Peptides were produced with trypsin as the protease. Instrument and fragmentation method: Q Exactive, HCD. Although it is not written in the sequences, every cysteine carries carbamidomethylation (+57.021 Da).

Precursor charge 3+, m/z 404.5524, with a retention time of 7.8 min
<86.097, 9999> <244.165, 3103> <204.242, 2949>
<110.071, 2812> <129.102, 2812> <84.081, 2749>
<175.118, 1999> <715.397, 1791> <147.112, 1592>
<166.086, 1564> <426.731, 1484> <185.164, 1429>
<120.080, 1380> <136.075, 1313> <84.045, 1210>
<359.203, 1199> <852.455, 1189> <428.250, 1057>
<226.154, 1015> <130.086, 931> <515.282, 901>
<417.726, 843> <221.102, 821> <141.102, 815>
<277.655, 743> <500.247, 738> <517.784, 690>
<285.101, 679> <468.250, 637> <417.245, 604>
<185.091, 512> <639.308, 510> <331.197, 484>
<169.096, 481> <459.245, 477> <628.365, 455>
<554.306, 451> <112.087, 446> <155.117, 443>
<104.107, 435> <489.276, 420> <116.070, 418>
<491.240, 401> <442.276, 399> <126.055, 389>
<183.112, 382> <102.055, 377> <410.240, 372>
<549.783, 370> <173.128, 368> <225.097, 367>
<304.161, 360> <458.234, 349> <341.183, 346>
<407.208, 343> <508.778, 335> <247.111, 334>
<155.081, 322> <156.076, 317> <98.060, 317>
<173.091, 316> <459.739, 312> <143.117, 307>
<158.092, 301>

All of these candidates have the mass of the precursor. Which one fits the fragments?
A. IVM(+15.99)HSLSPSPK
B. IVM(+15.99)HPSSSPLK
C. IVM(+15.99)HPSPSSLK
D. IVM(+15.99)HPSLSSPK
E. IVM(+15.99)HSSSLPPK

Answer: A (IVM(+15.99)HSLSPSPK). Tally of matched b and y ions: 11 for A, 6 for B, 6 for C, 8 for D and 8 for E.

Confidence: 99%
Ions assigned:
147.11  y(1)
244.17  y(2)
331.20  y(3)
428.25  y(4)
515.28  y(5)
628.37  y(6)
715.40  y(7)
852.46  y(8)
426.73  y(8)(2+)
500.25  y(9)(2+)
549.78  y(10)(2+)
129.10  y(1)-18
130.09  y(1)-17
226.15  y(2)-18
410.24  y(4)-18
417.73  y(8)-18(2+)
468.25  y(9)-64(2+)
491.24  y(9)-18(2+)
517.78  y(10)-64(2+)
185.16  a(2)
185.09  internal-SP
225.10  internal-HS
247.11  internal-VM(+15.99)
285.10  internal-M(+15.99)H
84.08  immonium K-17
86.10  immonium L/I
110.07  immonium H